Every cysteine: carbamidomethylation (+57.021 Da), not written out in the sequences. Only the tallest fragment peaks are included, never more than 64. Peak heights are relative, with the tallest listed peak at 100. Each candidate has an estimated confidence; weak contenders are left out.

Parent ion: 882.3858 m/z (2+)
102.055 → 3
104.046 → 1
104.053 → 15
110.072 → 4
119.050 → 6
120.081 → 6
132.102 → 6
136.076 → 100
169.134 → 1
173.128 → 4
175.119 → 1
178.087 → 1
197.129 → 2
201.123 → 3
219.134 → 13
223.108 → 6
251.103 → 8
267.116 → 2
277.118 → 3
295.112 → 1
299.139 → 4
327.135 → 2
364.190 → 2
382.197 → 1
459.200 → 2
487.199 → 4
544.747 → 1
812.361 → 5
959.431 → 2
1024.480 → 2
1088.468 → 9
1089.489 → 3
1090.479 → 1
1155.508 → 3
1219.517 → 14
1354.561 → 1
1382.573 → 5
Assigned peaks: {"E immonium": 102.055, "M immonium": 104.053, "H immonium": 110.072, "F immonium": 120.081, "y_1": 132.102, "Y immonium": 136.076, "internal PV-CO": 169.134, "internal PV": 197.129, "y_2-H2O": 201.123, "y_2": 219.134, "internal YS-CO": 223.108, "internal YS": 251.103, "internal MY-CO": 267.116, "internal EF": 277.118, "internal MY": 295.112, "internal YY-CO": 299.139, "internal YY": 327.135, "y_3-H2O": 364.190, "y_3": 382.197, "a_4": 459.200, "b_4": 487.199, "b_9 2+": 544.747, "b_7": 812.361, "b_8": 959.431, "b_9-CH4SO": 1024.480, "b_9": 1088.468, "b_10-CH4SO": 1155.508, "b_10": 1219.517, "b_11": 1382.573}
First choice: M[Oxidation]TTHPVEFEMYYSL (99%)
Monoisotopic mass: 1762.7582 Da | Matched intensity: 92% | Backbone bonds with an ion: 8 of 13 | Source protein: Glutamine synthetase (glnA1, Q0K990)

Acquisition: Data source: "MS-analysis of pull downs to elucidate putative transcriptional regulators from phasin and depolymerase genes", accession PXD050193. Organism: Cupriavidus necator H16. Sample conditions: strain: Re2058/pCB113 (derived from H16); material: promoter pull-down eluate from crude protein extract; medium: mineral salts medium with canola oil and urea; treatment: promoter DNA pull-down. The digesting enzyme was trypsin. MS used: Q Exactive HF. Note that fragments of known charge are reported as if singly charged.